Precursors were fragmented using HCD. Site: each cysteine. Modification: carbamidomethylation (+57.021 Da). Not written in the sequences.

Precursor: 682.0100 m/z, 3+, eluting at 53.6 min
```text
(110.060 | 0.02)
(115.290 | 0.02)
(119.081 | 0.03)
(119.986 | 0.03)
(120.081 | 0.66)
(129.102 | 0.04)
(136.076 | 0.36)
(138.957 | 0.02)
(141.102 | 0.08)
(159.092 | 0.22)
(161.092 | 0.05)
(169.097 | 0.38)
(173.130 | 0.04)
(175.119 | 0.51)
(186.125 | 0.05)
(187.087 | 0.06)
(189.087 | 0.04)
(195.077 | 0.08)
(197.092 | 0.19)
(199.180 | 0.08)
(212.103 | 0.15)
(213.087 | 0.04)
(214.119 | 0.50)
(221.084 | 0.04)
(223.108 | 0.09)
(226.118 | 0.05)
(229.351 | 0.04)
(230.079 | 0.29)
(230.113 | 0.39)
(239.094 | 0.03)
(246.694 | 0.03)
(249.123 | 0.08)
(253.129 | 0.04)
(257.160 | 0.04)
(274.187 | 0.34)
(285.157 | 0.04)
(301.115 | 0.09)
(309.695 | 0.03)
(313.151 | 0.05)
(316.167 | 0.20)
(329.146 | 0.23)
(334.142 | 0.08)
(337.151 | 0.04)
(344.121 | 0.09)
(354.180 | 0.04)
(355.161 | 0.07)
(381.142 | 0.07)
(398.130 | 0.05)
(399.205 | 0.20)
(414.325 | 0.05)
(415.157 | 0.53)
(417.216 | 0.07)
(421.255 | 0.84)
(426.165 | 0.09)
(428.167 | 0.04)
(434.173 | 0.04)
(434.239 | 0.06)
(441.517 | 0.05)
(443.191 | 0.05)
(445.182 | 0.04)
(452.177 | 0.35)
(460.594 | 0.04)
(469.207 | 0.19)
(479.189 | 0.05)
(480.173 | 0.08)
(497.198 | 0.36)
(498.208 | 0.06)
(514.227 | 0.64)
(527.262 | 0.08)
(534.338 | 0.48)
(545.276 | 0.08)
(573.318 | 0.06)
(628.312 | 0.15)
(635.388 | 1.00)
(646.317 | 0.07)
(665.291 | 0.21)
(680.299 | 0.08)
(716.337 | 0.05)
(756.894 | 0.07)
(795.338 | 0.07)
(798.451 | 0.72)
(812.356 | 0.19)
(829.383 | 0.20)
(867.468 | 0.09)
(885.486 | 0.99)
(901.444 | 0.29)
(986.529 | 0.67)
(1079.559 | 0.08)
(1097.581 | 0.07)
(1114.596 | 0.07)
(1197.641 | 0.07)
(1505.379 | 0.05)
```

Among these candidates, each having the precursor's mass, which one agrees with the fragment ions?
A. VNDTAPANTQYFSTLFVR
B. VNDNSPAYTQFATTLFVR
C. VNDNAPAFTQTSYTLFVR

C fits best.

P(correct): 0.99
What each peak is: y_1 +R at 175.12, y_2 +V at 274.19, y_3 +F at 421.26, y_4 +L at 534.34, y_5 +T at 635.39, y_6 +Y at 798.45, y_7 +S at 885.49, y_8 +T at 986.53, y_9 +Q at 1114.60, b_2 +VN at 214.12, b_3 +D at 329.15, b_4 +N at 443.19, b_5 +A at 514.23, b_8 +PAF at 829.38, y_2-NH3 at 257.16, y_7-H2O at 867.47, y_7-H2O^2 at 434.24, y_13-H2O^2 at 756.89, b_2-NH3 at 197.09, b_4-NH3 at 426.17, b_5-NH3 at 497.20, b_7-NH3 at 665.29, b_8-NH3 at 812.36, a_2 at 186.13, internal AP-CO at 141.10, internal TS-CO at 161.09, internal AP at 169.10, internal TS at 189.09, internal TQ-H2O at 212.10, internal ND at 230.08, internal TQ at 230.11, internal FT at 249.12, internal DNA at 301.12, internal PAF at 316.17, internal NDN at 344.12, internal NAPA at 354.18, internal NDNA at 415.16, internal PAFT at 417.22, internal PAFTQT at 646.32, imm. F at 120.08, imm. Y at 136.08